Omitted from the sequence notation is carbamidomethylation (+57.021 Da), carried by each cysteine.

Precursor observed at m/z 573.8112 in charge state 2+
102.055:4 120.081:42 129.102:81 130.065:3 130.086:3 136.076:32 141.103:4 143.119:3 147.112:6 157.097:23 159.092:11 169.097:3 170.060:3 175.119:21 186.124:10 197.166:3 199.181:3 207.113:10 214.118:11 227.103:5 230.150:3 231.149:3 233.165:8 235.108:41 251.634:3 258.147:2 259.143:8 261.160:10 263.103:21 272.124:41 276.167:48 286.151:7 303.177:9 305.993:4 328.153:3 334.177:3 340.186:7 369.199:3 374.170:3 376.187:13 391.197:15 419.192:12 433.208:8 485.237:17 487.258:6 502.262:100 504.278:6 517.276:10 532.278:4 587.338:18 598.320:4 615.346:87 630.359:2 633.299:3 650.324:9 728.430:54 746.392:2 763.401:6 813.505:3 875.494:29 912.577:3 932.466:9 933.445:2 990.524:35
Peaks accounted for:
102.055 → immonium E
120.081 → immonium F
129.102 → a2
157.097 → b2
175.119 → y1
227.103 → int. PE
233.165 → int. FI-CO
235.108 → int. N[Deamidated]F-CO
259.143 → y2-NH3
261.160 → int. FI
263.103 → int. N[Deamidated]F
272.124 → b3
276.167 → y2
328.153 → int. PET
340.186 → int. IPE
376.187 → int. N[Deamidated]FI
391.197 → a4
419.192 → b4
485.237 → y4-NH3
487.258 → y8-NH3++
502.262 → y4
504.278 → a5
532.278 → b5
598.320 → y5-NH3
615.346 → y5
728.430 → y6
875.494 → y7
990.524 → y8
Proposed peptide: GVN[Deamidated]FIIPETR, 99%
Modified residues: deamidation on N3
Molecular formula: C52H83N13O16
Calculated mass: 1145.6081 Da
Precursor error: -0.2 ppm
Bonds covered: 7 of 9
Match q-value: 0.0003
Precursor neutral mass: 1145.608 Da

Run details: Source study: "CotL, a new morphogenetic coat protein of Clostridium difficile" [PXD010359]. The sample is from Clostridioides difficile 630. Recorded for this sample: strain: 630; material: spores; extract: total spore proteins, urea 8 M. Proteins were cut into peptides with trypsin. Run on Q Exactive HF, fragmented with HCD.